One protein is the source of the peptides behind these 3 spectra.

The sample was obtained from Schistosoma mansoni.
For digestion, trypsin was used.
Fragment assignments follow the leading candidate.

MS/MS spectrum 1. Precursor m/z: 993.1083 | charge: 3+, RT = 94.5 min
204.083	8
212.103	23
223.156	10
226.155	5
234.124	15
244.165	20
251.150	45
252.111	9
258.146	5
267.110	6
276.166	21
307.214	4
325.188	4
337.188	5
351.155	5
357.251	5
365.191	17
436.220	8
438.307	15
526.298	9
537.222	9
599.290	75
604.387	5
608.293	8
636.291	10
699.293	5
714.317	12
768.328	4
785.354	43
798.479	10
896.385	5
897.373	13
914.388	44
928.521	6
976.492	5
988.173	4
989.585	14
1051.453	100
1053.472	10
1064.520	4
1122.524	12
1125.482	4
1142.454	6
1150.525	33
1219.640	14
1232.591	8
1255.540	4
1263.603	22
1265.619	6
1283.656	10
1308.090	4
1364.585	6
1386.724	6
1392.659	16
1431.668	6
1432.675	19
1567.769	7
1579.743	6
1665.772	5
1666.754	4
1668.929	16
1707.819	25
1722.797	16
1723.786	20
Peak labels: y9 (1051.453), y5 (599.290), b2 (251.150), y8 (914.388), y7 (785.354), y10 (1150.525), y11 (1263.603), y2 (276.166), b3 (365.191), y15 (1722.797), y12 (1392.659), b8 (897.373), y6 (714.317), a2 (223.156), int HN (252.111), int HE (267.110), b10 (1142.454), y14 (1665.772), y8-H2O (896.385), int LGS (258.146), b7 (768.328), b11 (1255.540)
Possible peptides:
* IHNSSNDEMNLGSWELVHEADGHETR (99%)

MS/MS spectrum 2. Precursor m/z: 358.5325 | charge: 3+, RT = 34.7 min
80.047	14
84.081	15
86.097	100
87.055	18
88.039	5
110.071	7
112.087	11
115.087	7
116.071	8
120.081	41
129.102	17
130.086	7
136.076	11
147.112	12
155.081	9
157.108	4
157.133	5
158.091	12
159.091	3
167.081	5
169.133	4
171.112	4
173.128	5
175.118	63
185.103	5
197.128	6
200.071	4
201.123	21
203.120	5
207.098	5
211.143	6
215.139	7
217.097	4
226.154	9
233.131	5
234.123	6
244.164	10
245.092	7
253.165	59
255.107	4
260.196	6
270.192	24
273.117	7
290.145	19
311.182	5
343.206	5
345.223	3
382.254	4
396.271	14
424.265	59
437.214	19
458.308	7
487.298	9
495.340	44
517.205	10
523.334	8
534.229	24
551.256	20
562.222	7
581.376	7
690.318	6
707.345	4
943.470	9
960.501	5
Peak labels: immonium L/I (86.097), y1 (175.118), b2-NH3 (253.165), b4 (424.265), a5 (495.340), immonium F (120.081), b2 (270.192), y4-NH3 (534.229), y4 (551.256), y2 (290.145), y3 (437.214), immonium N (87.055), a4 (396.271), y1-NH3 (158.091), immonium R-NH3 (112.087), y8-NH3 (943.470), int PG (155.081), b5 (523.334), y2-NH3 (273.117), y6-NH3 (690.318), int RPG (311.182), immonium D (88.039), y8 (960.501), y6 (707.345), y1-H2O (157.108)
Possible peptides:
* IRPGVNFDR (99%)

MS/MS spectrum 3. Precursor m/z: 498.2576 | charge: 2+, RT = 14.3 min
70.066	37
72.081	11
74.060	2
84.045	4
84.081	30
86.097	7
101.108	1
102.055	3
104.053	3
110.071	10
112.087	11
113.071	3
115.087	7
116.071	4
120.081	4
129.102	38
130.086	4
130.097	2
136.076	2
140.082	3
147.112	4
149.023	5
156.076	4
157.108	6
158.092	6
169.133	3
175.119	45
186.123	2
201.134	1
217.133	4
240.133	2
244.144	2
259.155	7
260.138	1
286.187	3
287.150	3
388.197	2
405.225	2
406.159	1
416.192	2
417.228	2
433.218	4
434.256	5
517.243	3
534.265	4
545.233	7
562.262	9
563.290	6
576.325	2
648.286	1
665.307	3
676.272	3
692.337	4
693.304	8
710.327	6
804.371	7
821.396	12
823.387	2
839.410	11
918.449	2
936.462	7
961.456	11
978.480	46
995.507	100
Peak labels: p (995.507), y1 (175.119), immonium K-NH3 (84.081), b6 (821.396), immonium R-NH3 (112.087), y6 (839.410), b4 (562.262), b5 (693.304), b4-NH3 (545.233), b6-NH3 (804.371), y4 (563.290), y1-H2O (157.108), y1-NH3 (158.092), y3 (434.256), a4 (534.265), b3 (433.218), y5 (692.337), immonium E-H2O (84.045), immonium F (120.081), immonium M (104.053), immonium E (102.055), a5 (665.307), y2-NH3 (286.187), b5-NH3 (676.272), b2-NH3 (287.150), b3-NH3 (416.192), a3 (405.225), y3-NH3 (417.228), int FEE (406.159), immonium K (101.108)
Possible peptides:
* RFEEMKR (99%)

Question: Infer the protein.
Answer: LTD domain-containing protein (A0A5K4FFR4).

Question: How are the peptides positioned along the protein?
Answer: RFEEMKR (194-200), IHNSSNDEMNLGSWELVHEADGHETR (478-503), IRPGVNFDR (571-579).

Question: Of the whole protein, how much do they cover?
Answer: 42 out of 593 residues (7%).